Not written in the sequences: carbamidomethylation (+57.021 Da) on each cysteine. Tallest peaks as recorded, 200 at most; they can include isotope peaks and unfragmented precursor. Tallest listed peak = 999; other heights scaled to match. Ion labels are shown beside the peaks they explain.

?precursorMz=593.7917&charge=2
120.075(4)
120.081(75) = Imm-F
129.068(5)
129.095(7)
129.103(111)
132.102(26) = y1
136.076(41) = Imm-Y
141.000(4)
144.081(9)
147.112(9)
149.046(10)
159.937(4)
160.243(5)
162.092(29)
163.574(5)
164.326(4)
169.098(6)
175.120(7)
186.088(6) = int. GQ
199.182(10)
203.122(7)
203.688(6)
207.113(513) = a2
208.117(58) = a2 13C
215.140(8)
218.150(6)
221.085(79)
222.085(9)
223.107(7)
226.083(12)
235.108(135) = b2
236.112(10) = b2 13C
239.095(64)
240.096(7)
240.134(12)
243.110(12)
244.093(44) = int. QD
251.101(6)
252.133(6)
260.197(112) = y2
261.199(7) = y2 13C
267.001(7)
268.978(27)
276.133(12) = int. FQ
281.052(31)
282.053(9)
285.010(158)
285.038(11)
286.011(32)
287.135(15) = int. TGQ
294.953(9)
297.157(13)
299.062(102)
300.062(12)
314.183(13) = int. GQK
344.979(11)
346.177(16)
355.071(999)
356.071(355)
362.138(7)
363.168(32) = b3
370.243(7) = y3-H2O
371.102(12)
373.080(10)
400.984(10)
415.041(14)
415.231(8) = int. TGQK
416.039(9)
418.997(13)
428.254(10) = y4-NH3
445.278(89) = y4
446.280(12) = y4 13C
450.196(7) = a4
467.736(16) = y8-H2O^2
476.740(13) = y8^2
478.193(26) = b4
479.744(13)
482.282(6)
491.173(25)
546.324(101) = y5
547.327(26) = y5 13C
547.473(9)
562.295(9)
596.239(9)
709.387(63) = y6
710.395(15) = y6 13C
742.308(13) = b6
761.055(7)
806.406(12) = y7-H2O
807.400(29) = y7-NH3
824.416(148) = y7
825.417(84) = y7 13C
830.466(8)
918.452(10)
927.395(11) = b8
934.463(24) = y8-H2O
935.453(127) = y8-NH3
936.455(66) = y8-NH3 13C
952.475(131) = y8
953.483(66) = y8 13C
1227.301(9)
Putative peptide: SFQDYTGQKI (prob. 99%)
Modified residues: none
Cleavages seen: 7 of 9
Protein: Zinc finger CCHC domain-containing protein 17 (ZCCHC17, Q9NP64)
Species: Homo sapiens
Order not fixed by the main ion series: S1-F2, G7-Q8

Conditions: Sample: Homo sapiens. Fragmentation = HCD.